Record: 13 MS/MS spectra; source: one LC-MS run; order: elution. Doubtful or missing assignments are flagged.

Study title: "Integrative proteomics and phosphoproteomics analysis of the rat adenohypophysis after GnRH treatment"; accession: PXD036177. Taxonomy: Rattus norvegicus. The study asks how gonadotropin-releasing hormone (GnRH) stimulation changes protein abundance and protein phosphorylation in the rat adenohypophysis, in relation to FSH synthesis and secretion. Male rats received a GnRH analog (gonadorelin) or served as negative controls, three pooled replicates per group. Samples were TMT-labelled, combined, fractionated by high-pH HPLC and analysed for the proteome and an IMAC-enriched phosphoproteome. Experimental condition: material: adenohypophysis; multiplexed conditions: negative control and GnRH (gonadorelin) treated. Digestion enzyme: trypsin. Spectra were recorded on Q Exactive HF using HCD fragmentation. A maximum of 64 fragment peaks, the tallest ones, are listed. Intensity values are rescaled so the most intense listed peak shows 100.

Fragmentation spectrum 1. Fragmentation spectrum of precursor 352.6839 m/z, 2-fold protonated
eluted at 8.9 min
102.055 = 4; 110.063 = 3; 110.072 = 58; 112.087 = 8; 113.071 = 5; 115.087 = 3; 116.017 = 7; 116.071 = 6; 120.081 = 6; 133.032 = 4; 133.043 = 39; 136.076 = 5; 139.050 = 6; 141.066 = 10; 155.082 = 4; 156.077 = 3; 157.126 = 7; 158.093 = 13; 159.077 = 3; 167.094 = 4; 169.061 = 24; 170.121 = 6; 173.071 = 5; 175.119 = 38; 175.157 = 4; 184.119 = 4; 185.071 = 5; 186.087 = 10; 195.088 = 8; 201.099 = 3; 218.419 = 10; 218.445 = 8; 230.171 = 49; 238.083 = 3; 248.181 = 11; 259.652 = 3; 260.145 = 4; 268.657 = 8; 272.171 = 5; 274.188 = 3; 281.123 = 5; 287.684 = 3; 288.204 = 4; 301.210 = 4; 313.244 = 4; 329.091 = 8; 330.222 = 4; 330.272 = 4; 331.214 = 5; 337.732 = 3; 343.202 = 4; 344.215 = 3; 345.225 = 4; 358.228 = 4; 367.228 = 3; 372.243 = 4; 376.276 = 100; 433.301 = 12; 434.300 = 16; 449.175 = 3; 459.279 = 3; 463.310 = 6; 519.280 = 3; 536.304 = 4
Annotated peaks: none
Suggested sequence: no confident match

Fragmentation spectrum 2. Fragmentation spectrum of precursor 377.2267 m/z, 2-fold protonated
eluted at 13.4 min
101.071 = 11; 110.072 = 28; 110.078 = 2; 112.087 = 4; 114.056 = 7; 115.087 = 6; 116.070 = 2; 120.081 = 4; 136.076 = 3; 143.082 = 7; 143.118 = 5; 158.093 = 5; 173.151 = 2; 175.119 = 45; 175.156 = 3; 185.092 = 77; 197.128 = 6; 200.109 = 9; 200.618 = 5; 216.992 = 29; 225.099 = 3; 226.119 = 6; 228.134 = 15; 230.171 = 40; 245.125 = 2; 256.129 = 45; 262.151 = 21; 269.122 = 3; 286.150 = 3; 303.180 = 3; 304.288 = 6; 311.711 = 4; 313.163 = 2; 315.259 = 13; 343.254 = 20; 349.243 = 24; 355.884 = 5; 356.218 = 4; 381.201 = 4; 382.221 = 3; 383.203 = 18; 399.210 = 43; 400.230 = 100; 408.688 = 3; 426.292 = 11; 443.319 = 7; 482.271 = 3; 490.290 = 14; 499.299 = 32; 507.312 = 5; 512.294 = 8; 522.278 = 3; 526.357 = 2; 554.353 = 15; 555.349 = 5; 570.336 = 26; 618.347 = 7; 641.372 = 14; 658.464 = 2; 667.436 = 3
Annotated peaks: none
Suggested sequence: no reliable match

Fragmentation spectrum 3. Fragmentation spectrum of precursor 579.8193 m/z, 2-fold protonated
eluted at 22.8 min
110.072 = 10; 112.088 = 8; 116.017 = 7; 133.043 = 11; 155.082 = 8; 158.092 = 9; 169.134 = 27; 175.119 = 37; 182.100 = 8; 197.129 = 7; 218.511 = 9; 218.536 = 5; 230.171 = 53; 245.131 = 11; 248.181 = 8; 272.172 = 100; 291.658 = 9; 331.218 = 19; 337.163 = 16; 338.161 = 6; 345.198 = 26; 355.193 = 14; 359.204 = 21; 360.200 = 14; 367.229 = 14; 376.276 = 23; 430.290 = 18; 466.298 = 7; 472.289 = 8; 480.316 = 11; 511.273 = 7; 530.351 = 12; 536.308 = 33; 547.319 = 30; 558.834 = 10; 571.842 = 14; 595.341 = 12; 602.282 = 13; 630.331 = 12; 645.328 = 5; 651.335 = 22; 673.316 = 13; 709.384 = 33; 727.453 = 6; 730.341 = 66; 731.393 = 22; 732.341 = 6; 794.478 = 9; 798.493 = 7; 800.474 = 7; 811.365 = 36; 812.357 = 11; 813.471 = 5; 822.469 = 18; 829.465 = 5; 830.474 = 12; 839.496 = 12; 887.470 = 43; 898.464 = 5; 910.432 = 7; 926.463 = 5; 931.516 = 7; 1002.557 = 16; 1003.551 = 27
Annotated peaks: none
Suggested sequence: unassigned
Several fragments fit a peptide of similar m/z: [+229.1629]-DPC[+57.0215]AGPVC[+57.0215]DC[+57.0215]K[+229.1629], 3+, precursor 579.61. Ions: y1 376.276, y2 536.308, b3 602.282, y3 651.335, b4 673.316, b5 730.341, y4 811.365, y5 910.432, b7 926.463

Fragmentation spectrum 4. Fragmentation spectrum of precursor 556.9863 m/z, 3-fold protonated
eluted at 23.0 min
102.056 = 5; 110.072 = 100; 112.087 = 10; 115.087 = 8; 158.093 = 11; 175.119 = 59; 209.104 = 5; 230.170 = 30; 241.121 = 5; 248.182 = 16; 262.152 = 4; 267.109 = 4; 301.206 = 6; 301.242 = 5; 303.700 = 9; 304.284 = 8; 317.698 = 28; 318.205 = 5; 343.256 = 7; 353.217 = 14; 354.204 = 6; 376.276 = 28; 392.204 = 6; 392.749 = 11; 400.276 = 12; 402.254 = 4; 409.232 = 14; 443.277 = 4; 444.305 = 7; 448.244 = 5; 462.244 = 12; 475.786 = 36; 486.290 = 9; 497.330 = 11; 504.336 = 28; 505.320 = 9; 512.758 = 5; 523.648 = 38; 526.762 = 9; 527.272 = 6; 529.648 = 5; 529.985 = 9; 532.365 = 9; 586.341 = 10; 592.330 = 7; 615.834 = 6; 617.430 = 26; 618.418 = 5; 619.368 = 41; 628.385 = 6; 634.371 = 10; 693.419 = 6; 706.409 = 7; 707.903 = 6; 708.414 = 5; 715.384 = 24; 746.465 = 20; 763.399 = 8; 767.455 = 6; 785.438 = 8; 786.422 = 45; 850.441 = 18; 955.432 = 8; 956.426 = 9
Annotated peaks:
imm(E) 102.056
imm(H) 110.072
whole tag 230.170
y1 376.276
b6^2 462.244
y2 504.336
b7^2 526.762
b3 586.341
b4 715.384
y4 746.465
b5 786.422
Suggested sequence: [+229.1629]-NIEEAHEIQK[+229.1629]
Conf.: 75%

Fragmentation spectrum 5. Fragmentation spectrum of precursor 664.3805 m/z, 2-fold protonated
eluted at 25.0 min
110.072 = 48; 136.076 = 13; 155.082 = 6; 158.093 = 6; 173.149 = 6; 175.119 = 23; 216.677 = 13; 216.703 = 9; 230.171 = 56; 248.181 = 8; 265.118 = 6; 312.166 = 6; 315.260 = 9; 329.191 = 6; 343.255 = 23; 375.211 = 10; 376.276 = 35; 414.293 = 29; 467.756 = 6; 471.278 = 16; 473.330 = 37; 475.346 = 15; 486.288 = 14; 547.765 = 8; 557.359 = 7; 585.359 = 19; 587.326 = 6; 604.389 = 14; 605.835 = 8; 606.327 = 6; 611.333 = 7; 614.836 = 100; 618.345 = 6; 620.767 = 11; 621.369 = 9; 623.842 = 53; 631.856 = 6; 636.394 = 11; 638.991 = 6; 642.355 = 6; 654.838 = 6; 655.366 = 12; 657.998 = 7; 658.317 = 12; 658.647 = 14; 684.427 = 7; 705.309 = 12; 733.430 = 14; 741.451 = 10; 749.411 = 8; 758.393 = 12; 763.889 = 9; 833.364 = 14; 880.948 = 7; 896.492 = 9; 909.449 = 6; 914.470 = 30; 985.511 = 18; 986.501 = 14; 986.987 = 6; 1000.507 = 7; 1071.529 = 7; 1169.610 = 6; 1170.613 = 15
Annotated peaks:
y1-17 158.093
y1 175.119
whole tag 230.171
a1 315.260
b1 343.255
b2 414.293
y10 914.470
y11 985.511
Suggested sequence: [+229.1629]-LAPSPGSGGLSR
Conf.: 75%

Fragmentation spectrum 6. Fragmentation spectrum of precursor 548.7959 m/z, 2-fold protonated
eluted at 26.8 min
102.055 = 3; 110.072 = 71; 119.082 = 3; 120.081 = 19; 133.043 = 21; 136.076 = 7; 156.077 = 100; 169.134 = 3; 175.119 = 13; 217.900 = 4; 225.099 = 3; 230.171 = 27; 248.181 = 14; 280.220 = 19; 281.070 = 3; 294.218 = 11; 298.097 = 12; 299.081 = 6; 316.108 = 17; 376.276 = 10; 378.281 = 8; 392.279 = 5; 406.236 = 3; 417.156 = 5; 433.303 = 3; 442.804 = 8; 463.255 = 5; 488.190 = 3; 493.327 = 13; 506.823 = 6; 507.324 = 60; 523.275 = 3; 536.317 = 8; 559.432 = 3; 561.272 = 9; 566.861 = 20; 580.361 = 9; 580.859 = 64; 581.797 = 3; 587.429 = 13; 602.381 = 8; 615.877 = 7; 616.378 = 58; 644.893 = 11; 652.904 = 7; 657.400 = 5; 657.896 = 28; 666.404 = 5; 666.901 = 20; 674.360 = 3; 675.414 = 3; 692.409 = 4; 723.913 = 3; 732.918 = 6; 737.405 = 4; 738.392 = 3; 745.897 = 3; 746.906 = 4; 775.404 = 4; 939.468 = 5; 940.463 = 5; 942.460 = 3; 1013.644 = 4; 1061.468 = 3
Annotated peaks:
imm(E) 102.055
imm(F) 120.081
y1 175.119
whole tag 230.171
y4 536.317
b3 561.272
b4 674.360
y6 738.392
b5 775.404
Suggested sequence: [+229.1629]-ESDLTFR
Conf.: 65%

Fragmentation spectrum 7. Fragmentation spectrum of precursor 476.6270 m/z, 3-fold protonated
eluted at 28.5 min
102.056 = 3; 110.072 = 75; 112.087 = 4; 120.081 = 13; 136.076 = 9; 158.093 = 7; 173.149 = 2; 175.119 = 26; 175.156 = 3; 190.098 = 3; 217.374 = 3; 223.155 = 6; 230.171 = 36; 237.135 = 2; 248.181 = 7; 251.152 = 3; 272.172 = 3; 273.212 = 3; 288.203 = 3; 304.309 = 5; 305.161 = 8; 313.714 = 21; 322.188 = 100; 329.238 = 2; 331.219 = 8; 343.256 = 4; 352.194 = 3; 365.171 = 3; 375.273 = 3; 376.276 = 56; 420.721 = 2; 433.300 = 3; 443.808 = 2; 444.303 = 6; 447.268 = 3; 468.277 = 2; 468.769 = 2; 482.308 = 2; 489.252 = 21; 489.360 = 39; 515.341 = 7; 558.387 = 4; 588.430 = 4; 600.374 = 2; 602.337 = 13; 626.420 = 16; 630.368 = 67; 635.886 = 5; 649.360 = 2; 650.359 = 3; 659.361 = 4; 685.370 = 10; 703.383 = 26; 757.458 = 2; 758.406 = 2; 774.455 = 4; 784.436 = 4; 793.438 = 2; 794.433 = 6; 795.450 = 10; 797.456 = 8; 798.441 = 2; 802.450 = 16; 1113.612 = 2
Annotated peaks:
imm(H) 110.072
internal HI-28 223.155
whole tag 230.171
internal VH 237.135
internal HI 251.152
y3^2 313.714
y1 376.276
b3 489.252
y2 489.360
b4 602.337
y3 626.420
b5-18 685.370
b5 703.383
a6 774.455
b6-18 784.436
b6 802.450
Suggested sequence: [+229.1629]-GSDITVHIK[+229.1629]
Conf.: 95%
Precursor mass error: +2.9 ppm; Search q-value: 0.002

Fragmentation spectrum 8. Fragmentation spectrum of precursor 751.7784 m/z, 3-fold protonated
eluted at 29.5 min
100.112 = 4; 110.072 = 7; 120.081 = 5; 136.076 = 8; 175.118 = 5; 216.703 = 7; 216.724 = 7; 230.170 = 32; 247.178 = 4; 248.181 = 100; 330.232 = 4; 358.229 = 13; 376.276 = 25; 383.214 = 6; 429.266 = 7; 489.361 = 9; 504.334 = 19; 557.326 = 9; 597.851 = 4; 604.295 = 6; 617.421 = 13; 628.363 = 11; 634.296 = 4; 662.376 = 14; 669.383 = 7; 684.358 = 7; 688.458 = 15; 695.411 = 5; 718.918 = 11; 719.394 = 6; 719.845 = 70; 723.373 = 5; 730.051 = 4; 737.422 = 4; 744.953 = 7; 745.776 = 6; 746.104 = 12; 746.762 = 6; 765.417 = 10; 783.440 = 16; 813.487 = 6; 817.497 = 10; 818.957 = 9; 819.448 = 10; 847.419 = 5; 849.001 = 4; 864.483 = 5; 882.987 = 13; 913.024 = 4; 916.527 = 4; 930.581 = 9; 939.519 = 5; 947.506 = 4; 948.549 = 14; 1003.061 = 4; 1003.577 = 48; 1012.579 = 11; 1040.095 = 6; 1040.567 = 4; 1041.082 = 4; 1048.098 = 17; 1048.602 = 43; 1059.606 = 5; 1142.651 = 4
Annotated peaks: none
Suggested sequence: no confident match

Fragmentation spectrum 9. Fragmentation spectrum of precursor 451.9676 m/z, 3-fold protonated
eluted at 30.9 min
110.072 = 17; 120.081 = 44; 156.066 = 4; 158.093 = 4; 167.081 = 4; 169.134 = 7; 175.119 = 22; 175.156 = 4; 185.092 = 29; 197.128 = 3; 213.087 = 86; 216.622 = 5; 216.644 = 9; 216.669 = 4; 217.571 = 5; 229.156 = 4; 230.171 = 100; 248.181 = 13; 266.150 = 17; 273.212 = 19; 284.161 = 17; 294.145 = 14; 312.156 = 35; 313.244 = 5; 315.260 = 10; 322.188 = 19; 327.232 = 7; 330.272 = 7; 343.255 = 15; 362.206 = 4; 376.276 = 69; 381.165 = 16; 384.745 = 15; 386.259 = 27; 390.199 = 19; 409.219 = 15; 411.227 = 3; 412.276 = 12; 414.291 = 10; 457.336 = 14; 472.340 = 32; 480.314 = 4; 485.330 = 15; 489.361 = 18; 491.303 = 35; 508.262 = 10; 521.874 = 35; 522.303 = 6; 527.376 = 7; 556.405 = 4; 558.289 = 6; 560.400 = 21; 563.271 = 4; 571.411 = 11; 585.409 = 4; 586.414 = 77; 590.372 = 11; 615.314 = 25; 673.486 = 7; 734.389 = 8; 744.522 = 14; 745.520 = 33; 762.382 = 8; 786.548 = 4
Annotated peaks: none
Suggested sequence: no reliable match

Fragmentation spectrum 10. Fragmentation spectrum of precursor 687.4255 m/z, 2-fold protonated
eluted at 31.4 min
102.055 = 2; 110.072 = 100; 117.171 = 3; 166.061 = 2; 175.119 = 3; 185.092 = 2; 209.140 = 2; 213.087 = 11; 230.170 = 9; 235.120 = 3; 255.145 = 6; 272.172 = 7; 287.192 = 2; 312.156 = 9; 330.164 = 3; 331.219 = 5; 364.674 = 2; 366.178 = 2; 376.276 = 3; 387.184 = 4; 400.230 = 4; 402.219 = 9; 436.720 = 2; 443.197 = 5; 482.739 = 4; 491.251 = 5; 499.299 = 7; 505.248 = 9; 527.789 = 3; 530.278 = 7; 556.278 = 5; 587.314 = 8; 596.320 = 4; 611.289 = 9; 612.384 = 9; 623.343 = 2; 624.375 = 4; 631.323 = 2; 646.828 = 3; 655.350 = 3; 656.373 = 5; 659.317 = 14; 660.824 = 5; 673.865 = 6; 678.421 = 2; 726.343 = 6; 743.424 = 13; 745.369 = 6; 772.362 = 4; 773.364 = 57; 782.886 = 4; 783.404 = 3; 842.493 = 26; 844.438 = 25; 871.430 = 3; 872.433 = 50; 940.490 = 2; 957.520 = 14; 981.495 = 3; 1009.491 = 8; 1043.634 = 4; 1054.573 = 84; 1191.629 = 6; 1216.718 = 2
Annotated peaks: none
Suggested sequence: no reliable match
Several fragments fit a peptide of similar m/z: [+229.1629]-GDQENVHPDVMLVQPR, 3+, precursor 688.36. Ions: y1 175.119, y2 272.172, y3 400.230, b2 402.219, y4 499.299, b3 530.278, y5 612.384, b4 659.317, y6 743.424, b5 773.364, y7 842.493, b6 872.433, y8 957.520, b7 1009.491, y9 1054.573, y10 1191.629

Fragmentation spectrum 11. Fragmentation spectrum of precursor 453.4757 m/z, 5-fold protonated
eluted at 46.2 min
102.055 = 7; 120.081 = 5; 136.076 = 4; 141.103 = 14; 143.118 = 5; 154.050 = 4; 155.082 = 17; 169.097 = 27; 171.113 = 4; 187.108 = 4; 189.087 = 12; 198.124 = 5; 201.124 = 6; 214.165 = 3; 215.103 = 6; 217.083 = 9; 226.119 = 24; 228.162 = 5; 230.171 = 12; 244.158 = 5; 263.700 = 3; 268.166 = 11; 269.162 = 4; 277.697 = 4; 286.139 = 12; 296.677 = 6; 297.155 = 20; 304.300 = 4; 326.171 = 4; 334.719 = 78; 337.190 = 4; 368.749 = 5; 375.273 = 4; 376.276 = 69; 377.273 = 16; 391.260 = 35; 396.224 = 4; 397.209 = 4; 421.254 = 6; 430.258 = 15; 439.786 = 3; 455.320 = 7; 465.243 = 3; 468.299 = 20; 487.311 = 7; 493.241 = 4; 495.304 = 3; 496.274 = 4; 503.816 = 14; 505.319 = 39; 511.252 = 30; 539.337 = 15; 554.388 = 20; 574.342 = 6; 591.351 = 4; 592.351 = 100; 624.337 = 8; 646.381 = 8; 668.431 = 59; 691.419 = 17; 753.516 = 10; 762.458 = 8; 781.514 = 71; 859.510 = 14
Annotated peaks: none
Suggested sequence: not identified

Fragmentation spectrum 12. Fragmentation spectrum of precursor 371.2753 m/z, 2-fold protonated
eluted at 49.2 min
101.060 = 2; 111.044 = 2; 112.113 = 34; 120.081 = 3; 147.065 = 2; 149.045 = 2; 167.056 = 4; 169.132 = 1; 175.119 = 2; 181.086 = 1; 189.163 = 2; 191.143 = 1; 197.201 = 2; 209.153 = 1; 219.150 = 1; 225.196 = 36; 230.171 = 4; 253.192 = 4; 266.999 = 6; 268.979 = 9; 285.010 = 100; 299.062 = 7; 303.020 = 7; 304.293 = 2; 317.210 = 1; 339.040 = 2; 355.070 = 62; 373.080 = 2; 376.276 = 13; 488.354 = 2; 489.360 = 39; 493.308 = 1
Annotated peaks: none
Suggested sequence: unidentified

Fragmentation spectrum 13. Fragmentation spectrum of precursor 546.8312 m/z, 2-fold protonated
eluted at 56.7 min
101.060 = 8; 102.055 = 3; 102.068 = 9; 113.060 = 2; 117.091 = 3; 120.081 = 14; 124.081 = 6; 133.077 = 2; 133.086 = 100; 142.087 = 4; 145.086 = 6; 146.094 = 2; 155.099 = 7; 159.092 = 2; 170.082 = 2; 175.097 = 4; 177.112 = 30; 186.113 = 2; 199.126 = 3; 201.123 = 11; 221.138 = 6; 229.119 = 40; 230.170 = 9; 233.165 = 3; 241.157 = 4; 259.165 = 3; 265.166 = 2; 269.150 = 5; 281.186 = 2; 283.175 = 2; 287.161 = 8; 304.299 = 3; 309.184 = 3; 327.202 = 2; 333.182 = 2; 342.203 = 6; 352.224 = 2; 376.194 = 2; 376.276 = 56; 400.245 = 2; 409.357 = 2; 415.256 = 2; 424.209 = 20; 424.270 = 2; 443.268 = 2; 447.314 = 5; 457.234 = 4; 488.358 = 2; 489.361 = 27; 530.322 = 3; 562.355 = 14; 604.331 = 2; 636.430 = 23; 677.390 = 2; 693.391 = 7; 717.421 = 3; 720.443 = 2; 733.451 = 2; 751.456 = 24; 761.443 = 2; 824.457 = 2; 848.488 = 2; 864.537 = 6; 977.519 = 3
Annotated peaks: none
Suggested sequence: no peptide assigned